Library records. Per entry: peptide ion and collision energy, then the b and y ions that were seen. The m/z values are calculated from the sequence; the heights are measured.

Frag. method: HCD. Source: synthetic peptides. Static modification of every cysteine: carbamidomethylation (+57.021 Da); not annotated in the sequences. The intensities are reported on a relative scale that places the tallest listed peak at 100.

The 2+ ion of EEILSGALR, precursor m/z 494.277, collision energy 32
175.119	10	y1+
259.092	44	b2+
288.203	3	y2+
308.692	1	y6++
359.240	3	y3+
372.177	7	b3+
416.262	32	y4+
503.294	100	y5+
616.378	58	y6+
729.462	23	y7+
858.504	1	y8+

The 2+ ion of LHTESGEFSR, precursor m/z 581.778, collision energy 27
175.119	1	y1+
251.150	62	b2+
352.198	8	b3+
409.219	2	y3+
481.241	2	b4+
525.236	46	y9++
595.283	4	y5+
682.315	12	y6+
811.358	19	y7+
912.406	100	y8+

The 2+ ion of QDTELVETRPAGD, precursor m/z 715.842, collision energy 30
244.093	21	b2+
262.103	11	y3+
345.140	12	b3+
359.156	18	y4+
373.177	5	y7++
474.183	14	b4+
515.257	13	y5+
587.267	9	b5+
616.305	44	y6+
649.323	4	b12++
686.336	6	b6+
745.348	100	y7+
844.416	95	y8+
957.500	47	y9+
1072.527	10	b9+
1086.543	18	y10+
1187.590	35	y11+
1302.617	10	y12+

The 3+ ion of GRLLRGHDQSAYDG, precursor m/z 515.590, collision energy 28
191.066	23	y2+
354.130	5	y3+
395.743	2	b7++
453.257	15	b8++
517.286	7	b9++
560.802	20	b10++
596.321	100	b11++
677.852	62	b12++
735.366	11	b13++

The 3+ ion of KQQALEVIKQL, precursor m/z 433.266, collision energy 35
132.102	16	y1+
193.113	5	b3++
228.632	4	b4++
251.173	5	y4++
257.161	19	b2+
260.160	35	y2+
300.708	4	y5++
385.219	37	b3+
388.255	67	y3+
399.229	1	b7++
456.257	100	b4+
501.340	34	y4+
569.341	40	b5+
583.848	1	b10++
600.408	16	y5+
698.383	29	b6+
729.451	8	y6+
797.452	6	b7+
910.536	4	b8+

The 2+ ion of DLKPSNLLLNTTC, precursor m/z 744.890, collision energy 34
179.048	100	y1+
229.118	3	b2+
280.096	77	y2+
357.213	4	b3+
381.144	13	y3+
384.716	5	b7++
441.258	5	b8++
495.187	6	y4+
541.298	2	b5+
605.346	3	b11++
608.271	4	y5+
655.341	8	b6+
768.425	18	b7+
881.509	19	b8+
994.593	10	b9+
1108.636	4	b10+
1132.567	2	y10+
1209.684	2	b11+

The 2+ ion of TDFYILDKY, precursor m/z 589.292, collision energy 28
182.081	72	y1+
217.082	100	b2+
310.176	30	y2+
364.150	72	b3+
425.203	33	y3+
527.214	34	b4+
538.287	68	y4+
640.298	18	b5+
651.371	90	y5+
753.382	6	b6+
814.435	77	y6+
961.503	86	y7+
996.504	15	b8+
1076.530	13	y8+

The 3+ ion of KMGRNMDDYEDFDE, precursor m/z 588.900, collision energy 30
148.060	94	y1+
260.143	1	b2+
263.087	47	y2+
410.156	2	y3+
417.191	3	b7++
473.265	2	b4+
474.705	15	b8++
556.237	21	b9++
620.758	28	b10++
678.271	100	b11++
718.349	2	b6+
751.806	18	b12++
809.319	35	b13++
833.376	5	b7+
948.403	8	b8+
1111.466	3	b9+
1355.536	3	b11+

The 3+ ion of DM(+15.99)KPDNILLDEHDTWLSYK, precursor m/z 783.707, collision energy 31
147.113	24	y1+
263.070	33	b2+
310.176	21	y2+
391.165	5	b3+
397.208	35	y3+
415.689	4	b7++
472.231	2	b8++
488.217	2	b4+
510.292	12	y4+
589.777	10	y9++
603.244	2	b5+
647.291	10	y10++
703.833	10	y11++
717.287	8	b6+
760.375	11	y12++
776.851	4	b13++
797.419	18	y6+
816.917	8	y13++
827.375	7	b14++
830.371	14	b7+
873.938	11	y14++
912.446	25	y7+
920.415	5	b15++
931.452	11	y15++
943.455	6	b8+
976.957	2	b16++
979.978	100	y16++
1044.026	18	y17++
1049.505	21	y8+
1056.539	5	b9+
1171.566	6	b10+
1178.548	13	y9+
1293.575	30	y10+
1406.659	24	y11+
1519.743	14	y12+

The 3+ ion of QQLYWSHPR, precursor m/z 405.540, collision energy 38
175.119	53	y1+
205.119	10	y3++
248.635	6	y4++
257.124	3	b2+
272.172	91	y2+
341.675	4	y5++
370.208	2	b3+
409.231	29	y3+
423.206	2	y6++
496.263	100	y4+
682.342	52	y5+
845.405	13	y6+

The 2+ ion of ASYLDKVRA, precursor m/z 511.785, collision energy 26
159.076	11	b2+
246.156	7	y2+
294.677	2	y5++
322.140	19	b3+
345.224	12	y3+
351.219	16	y6++
389.211	2	b7++
432.751	94	y7++
435.224	6	b4+
467.261	19	b8++
473.319	30	y4+
476.267	100	y8++
550.251	6	b5+
588.346	73	y5+
678.346	2	b6+
701.430	46	y6+
777.414	9	b7+
864.494	20	y7+
951.526	3	y8+

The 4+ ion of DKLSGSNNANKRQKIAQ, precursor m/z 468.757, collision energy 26
147.076	18	y1+
218.114	6	y2+
244.129	26	b2+
251.137	2	b5++
294.653	1	b6++
351.674	1	b7++
352.881	3	y9+++
357.213	17	b3+
372.230	1	y6++
390.895	6	y10+++
408.696	4	b8++
428.909	10	y11+++
444.245	7	b4+
457.920	12	y12+++
476.927	18	y13+++
493.299	22	y8++
501.267	17	b5+
505.938	72	y14+++
528.817	39	y9++
543.632	100	y15+++
552.304	4	b15+++
575.983	18	b16+++
585.839	47	y10++
586.331	24	y16+++
588.299	11	b6+
642.860	22	y11++
686.376	9	y12++
702.342	7	b7+
714.887	26	y13++
758.403	28	y14++
816.385	1	b8+